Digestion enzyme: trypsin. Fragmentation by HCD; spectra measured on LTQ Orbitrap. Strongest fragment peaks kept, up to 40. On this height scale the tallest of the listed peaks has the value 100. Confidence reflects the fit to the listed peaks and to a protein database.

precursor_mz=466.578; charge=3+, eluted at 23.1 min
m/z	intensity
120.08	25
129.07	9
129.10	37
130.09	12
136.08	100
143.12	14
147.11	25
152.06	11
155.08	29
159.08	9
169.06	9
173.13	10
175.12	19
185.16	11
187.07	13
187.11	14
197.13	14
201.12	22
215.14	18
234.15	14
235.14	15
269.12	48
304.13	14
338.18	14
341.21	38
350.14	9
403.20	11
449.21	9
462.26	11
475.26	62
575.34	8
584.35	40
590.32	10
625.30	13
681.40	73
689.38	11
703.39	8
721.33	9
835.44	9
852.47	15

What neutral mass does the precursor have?
1396.712 Da, found by subtracting 1.00728 from the m/z and multiplying the difference by 3.

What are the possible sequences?
EGYVPGNPPSRPK
Chance of being right: 99%
Other possibilities: none found

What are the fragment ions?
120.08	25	unassigned
129.07	9	unassigned
129.10	37	y1-H2O
130.09	12	y1-NH3
136.08	100	immonium Y
143.12	14	unassigned
147.11	25	y1
152.06	11	unassigned
155.08	29	int. PG
159.08	9	a2
169.06	9	b2-H2O
173.13	10	unassigned
175.12	19	unassigned
185.16	11	unassigned
187.07	13	b2
187.11	14	unassigned
197.13	14	int. VP
201.12	22	unassigned
215.14	18	unassigned
234.15	14	unassigned
235.14	15	unassigned
269.12	48	int. PGN
304.13	14	unassigned
338.18	14	unassigned
341.21	38	y6^2+
350.14	9	b3
403.20	11	unassigned
449.21	9	unassigned
462.26	11	unassigned
475.26	62	y9^2+
575.34	8	unassigned
584.35	40	y5
590.32	10	unassigned
625.30	13	unassigned
681.40	73	y6
689.38	11	unassigned
703.39	8	unassigned
721.33	9	unassigned
835.44	9	y8-NH3
852.47	15	y8

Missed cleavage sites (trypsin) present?
No site was missed.

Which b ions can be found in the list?
b2 and b3.

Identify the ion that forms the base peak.
Peak m/z 136.08 -> immonium Y: the immonium ion of tyrosine.